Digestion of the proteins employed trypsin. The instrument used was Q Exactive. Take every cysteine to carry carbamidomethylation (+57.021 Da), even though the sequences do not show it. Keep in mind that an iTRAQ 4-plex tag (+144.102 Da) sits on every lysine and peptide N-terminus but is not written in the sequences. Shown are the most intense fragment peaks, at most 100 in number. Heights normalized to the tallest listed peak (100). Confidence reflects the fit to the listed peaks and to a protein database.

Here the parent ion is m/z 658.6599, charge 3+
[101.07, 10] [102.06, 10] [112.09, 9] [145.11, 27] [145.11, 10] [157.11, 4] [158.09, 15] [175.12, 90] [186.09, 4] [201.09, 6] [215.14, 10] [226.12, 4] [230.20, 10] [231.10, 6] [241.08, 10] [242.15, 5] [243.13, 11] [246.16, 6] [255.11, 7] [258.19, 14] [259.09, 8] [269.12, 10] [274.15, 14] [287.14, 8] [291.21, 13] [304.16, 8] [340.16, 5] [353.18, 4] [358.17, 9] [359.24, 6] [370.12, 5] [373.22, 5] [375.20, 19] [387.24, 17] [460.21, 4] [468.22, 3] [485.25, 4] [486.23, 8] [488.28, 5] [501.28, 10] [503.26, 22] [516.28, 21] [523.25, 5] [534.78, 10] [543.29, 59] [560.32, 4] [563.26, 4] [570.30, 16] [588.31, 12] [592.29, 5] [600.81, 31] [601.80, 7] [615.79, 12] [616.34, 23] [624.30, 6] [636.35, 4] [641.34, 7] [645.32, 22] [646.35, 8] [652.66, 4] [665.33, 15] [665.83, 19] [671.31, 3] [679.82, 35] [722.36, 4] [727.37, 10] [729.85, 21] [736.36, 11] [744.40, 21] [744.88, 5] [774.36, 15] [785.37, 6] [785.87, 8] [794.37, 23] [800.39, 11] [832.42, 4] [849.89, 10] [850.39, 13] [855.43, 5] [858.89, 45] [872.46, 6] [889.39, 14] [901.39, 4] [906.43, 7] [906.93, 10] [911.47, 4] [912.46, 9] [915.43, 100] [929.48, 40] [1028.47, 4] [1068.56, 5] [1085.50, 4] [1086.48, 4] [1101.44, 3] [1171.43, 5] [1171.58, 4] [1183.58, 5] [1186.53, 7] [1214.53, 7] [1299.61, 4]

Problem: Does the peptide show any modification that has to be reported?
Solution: No.

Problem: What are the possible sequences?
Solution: LEEEEDRGQQLQAER (firm)

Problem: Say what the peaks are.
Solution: 175.12 is y1, 543.29 is y9^2, 858.89 is y14^2, 929.48 is y8, 679.82 is b10^2, 600.81 is y10^2, 145.11 is intact tag, 794.37 is y13^2, 616.34 is y5, 645.32 is b4, 503.26 is y4, 744.40 is y6, 729.85 is y12^2, 516.28 is b3, 375.20 is y3, 665.83 is y11^2+i, 387.24 is b2, 158.09 is y1-NH3, 665.33 is y11^2, 774.36 is b5, 258.19 is b1, 889.39 is b6, 850.39 is y14-NH3^2, 615.79 is b9^2, 800.39 is b12^2, 736.36 is b11^2, 727.37 is y6-NH3, 102.06 is Imm-E, 101.07 is Imm-Q, 241.08 is internal EE-H2O, 849.89 is y14-H2O^2, 230.20 is a1, 534.78 is y9-NH3^2, 358.17 is y3-NH3, 912.46 is y8-NH3, 112.09 is Imm-R-NH3, 259.09 is internal EE, 304.16 is y2, 287.14 is y2-NH3, 486.23 is y4-NH3, 785.87 is y13-NH3^2, 359.24 is a2, 872.46 is y7, 785.37 is y13-H2O^2, 201.09 is internal AE, 231.10 is internal EE-CO, 1183.58 is y10-NH3, 242.15 is internal QL, 855.43 is y7-NH3, 523.25 is b7^2, 1068.56 is y9-NH3, 592.29 is y10-NH3^2, 488.28 is a3, 652.66 is prec-H2O^3, 1085.50 is b8-NH3, 186.09 is internal GQ, 1028.47 is b7-NH3, 485.25 is y4-H2O, 911.47 is y8-H2O, 157.11 is y1-H2O, 671.31 is b10-NH3^2

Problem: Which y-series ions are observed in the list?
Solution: y1, y2, y3, y4, y5, y6, y7, y8, y9, y10, y11, y12, y13 and y14.